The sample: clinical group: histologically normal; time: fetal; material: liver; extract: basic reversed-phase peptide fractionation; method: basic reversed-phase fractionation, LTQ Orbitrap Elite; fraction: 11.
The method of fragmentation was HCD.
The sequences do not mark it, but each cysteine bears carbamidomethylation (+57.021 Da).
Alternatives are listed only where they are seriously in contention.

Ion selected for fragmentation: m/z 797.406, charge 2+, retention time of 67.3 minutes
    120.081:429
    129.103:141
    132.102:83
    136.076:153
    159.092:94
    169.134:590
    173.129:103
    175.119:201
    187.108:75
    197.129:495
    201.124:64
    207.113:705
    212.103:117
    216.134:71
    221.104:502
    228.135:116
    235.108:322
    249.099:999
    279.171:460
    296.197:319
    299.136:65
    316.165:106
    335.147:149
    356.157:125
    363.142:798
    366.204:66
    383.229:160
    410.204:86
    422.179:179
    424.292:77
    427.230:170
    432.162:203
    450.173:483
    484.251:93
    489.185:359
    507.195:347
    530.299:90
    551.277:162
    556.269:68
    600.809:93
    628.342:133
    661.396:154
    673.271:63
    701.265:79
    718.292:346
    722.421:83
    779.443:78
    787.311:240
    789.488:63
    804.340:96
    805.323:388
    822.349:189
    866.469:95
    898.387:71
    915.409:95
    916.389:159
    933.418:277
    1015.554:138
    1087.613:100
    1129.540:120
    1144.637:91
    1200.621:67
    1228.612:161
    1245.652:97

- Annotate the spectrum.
  120.08 is immonium F | 132.10 is y1 | 169.13 is internal PV-CO | 187.11 is internal VS | 197.13 is internal PV | 207.11 is internal SF-CO | 212.10 is internal PN | 216.13 is internal SK | 221.10 is a2 | 235.11 is internal SF | 249.10 is b2 | 279.17 is y2 | 296.20 is internal PVV | 299.14 is internal PNS | 335.15 is a3 | 356.16 is internal NSGP | 363.14 is b3 | 366.20 is y3 | 383.23 is internal PVVS | 422.18 is a4 | 424.29 is internal KPVV | 427.23 is internal PNSK | 432.16 is b4-H2O | 450.17 is b4 | 489.19 is b5-H2O | 507.20 is b5 | 530.30 is internal PVVSF | 556.27 is b11-H2O++ | 661.40 is y6 | 701.27 is b7-NH3 | 718.29 is b7 | 787.31 is b8-H2O | 789.49 is y7 | 805.32 is b8 | 915.41 is b9-H2O | 916.39 is b9-NH3 | 933.42 is b9 | 1087.61 is y10 | 1129.54 is b11 | 1144.64 is y11 | 1200.62 is a12 | 1228.61 is b12

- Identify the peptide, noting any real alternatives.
    (pyro)-QHNSGPNSKPVVSFI [firm]